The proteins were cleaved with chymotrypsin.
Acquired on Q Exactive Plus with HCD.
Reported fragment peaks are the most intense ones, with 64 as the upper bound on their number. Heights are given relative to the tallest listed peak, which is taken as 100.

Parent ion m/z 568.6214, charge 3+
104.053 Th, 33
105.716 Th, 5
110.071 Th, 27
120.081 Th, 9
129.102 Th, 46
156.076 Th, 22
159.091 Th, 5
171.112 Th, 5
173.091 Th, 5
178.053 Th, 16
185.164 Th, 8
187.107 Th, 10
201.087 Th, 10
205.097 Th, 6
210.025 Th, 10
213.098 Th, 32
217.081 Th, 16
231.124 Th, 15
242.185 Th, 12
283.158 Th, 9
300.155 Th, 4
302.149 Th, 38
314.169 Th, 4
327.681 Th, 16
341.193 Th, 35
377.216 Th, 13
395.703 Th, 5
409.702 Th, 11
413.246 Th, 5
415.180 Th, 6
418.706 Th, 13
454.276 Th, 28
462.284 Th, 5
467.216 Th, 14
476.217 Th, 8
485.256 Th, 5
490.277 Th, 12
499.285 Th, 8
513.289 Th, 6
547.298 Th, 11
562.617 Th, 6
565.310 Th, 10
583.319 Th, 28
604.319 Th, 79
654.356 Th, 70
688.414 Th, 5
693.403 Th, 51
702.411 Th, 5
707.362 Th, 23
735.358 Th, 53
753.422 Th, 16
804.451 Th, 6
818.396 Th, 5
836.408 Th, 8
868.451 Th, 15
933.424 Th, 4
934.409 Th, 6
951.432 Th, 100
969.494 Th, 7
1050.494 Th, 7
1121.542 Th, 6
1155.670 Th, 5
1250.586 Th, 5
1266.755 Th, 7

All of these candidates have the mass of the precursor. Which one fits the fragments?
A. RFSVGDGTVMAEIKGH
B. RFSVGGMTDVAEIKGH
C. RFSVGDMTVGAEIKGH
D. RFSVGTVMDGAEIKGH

RFSVGGMTDVAEIKGH, option B. Matching b and y ions: 12 for A, 23 for B, 12 for C and 12 for D.

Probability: 0.99
Peaks accounted for:
- 104.053: imm(M)
- 110.071: imm(H)
- 120.081: imm(F)
- 156.076: y(1)
- 171.112: internal-VA
- 173.091: internal-AE-28
- 187.107: internal-SV
- 201.087: internal-AE
- 213.098: y(2)
- 217.081: internal-TD
- 242.185: internal-IK
- 283.158: y(5)-18^2
- 300.155: internal-VAE
- 314.169: internal-AEI
- 327.681: y(6)^2
- 341.193: y(3)
- 377.216: y(7)^2
- 409.702: b(8)-18^2
- 415.180: internal-DVAE
- 418.706: b(8)^2
- 454.276: y(4)
- 462.284: a(4)
- 467.216: b(9)-18^2
- 476.217: b(9)^2
- 485.256: y(9)^2
- 490.277: b(4)
- 547.298: b(5)
- 562.617: parent-18^3
- 565.310: y(5)-18
- 583.319: y(5)
- 604.319: b(6)
- 654.356: y(6)
- 707.362: a(7)
- 735.358: b(7)
- 753.422: y(7)
- 818.396: b(8)-18
- 836.408: b(8)
- 868.451: y(8)
- 933.424: b(9)-18
- 934.409: b(9)-17
- 951.432: b(9)
- 969.494: y(9)
- 1050.494: b(10)
- 1121.542: b(11)
- 1250.586: b(12)